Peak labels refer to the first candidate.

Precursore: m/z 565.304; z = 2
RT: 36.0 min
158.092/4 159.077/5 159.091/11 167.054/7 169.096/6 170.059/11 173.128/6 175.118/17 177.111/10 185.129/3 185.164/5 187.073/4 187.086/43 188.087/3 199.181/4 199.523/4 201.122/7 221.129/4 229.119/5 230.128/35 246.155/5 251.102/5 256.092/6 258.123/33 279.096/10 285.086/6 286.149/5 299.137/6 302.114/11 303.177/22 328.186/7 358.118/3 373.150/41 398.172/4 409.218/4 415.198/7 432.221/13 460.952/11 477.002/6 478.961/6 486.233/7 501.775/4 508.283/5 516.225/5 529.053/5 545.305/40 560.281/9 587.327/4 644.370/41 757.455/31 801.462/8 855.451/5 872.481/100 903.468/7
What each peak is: y1-NH3 at 158.092, imm W at 159.091, y1 at 175.118, DL-CO internal at 201.122, DL internal at 229.119, a2 at 230.128, b2 at 258.123, y2-NH3 at 286.149, WD internal at 302.114, y2 at 303.177, DLV internal at 328.186, b3 at 373.150, WDL internal at 415.198, y3 at 432.221, b4 at 486.233, y4 at 545.305, y5 at 644.370, y6 at 757.455, y7-NH3 at 855.451, y7 at 872.481
Candidate: AWDLVIEQR
Certainty: 50%
Other candidates: AWDLVLEQR (50%)
The I/L forms fit the peaks equally well.
Precursor neutral mass: 1128.593 Da

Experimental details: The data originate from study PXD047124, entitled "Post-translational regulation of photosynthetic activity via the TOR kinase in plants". Species sampled: Nicotiana benthamiana. Agroinfiltrated leaves; biotin-labelled proteins enriched on streptavidin beads, or GFP-fusions immunoprecipitated with anti-GFP nanobody beads; on-bead or S-trap trypsin digestion; C18 nanoLC, Q Exactive Plus positive mode, top-10 DDA. Sample details: material: leaf; treatment: biotin labelling; time: 30 min; extract: streptavidin enrichment of biotinylated proteins. The proteins were cleaved with trypsin. Fragmentation method: HCD.